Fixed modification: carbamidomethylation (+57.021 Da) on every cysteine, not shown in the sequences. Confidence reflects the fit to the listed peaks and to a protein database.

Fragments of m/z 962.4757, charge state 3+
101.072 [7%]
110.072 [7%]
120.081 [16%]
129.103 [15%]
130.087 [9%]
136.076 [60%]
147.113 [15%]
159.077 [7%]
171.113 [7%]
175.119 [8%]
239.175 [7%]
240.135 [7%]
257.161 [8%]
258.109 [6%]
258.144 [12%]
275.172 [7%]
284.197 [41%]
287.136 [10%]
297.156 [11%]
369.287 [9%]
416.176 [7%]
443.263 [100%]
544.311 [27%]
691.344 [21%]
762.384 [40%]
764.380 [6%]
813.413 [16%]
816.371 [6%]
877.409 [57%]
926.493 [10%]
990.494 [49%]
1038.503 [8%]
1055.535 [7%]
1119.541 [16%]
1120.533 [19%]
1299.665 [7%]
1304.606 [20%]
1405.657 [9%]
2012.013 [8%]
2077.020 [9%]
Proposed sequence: LGLLSSTADTTGLSYTGQELDAM(+15.99)TPAQK
Match confidence: very likely
Molecular formula: C122H201N31O47S | Calculated monoisotopic mass: 2884.4012 Da | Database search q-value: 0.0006 | Source protein: Probable calcium-transporting ATPase (TBA1, P35315) | Position in protein: 638-665
Fragment annotation: {"imm. Q": 101.072, "y1-H2O": 129.103, "y1-NH3": 130.087, "imm. Y": 136.076, "y1": 147.113, "TG internal": 159.077, "b2": 171.113, "y2-H2O": 257.161, "QE internal": 258.109, "y2-NH3": 258.144, "y2": 275.172, "b3": 284.197, "TGQ internal": 287.136, "PAQ internal": 297.156, "TGQE internal": 416.176, "y4": 443.263, "y5": 544.311, "y6": 691.344, "y7": 762.384, "y8-CH4SO": 813.413, "y8": 877.409, "y9-CH4SO": 926.493, "y9": 990.494, "y10-CH4SO": 1055.535, "y10": 1119.541, "y12": 1304.606, "y13": 1405.657}

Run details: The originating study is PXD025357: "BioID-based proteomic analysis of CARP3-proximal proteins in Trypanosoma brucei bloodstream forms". The sample was sourced from Trypanosoma brucei. Conditions of this sample: material: cells; time: bloodstream form. Enzyme used for proteolysis: trypsin. Recorded on Q Exactive. These are deconvoluted peaks, so an ion of higher charge, the precursor included, can appear at its 1+ m/z.